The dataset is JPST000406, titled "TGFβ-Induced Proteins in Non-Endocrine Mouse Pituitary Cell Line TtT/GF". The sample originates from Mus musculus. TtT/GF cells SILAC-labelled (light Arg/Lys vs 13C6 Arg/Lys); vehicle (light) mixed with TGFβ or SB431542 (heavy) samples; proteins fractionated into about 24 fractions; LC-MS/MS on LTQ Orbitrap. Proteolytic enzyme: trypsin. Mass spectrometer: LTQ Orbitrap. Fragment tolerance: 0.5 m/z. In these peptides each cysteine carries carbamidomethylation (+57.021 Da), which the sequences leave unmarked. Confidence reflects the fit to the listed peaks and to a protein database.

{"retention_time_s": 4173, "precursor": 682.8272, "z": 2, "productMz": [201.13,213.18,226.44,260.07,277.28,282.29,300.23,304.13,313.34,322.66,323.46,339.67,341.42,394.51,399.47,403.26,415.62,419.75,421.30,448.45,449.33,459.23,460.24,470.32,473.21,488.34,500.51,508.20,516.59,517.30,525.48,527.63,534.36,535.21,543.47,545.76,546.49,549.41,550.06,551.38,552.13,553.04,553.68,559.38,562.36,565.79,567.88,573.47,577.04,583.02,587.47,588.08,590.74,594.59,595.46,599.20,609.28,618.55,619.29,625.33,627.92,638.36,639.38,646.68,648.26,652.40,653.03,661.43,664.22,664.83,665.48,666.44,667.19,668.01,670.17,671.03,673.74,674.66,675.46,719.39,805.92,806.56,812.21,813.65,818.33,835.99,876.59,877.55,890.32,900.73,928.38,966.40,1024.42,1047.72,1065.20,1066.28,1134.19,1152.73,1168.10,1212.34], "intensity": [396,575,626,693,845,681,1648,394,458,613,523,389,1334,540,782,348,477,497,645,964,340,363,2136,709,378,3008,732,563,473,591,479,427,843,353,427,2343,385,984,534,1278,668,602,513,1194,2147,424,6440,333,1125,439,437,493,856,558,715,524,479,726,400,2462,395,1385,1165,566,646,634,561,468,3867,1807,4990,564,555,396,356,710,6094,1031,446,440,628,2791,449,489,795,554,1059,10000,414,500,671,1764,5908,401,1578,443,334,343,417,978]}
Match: DPQFAEDYVFK[+6.0201] [0.99]
Modifications: a heavy SILAC label on K11 | Elemental formula: C58[13C]6H87N13O20 | Calculated mass: 1363.6392 Da | Bond coverage: 9 of 10 | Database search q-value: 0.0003 | From protein: 5'-3' exoribonuclease 2 (Xrn2, Q9DBR1) | Location: 757-767 | Taxon: Mus musculus | Observed mass: 1363.640 Da
Fragment matches:
- b2, 213.18
- y2-H2O, 282.29
- y2, 300.23
- a3, 313.34
- b3, 341.42
- y3, 399.47
- a4, 460.24
- b4-H2O, 470.32
- b4, 488.34
- b5, 559.38
- y4, 562.36
- y9-H2O²⁺, 567.88
- y9²⁺, 577.04
- y10²⁺, 625.33
- precursor-H2O²⁺, 673.74
- y6, 806.56
- y7, 877.55
- b8, 966.40
- y8, 1024.42
- y9, 1152.73
- b10, 1212.34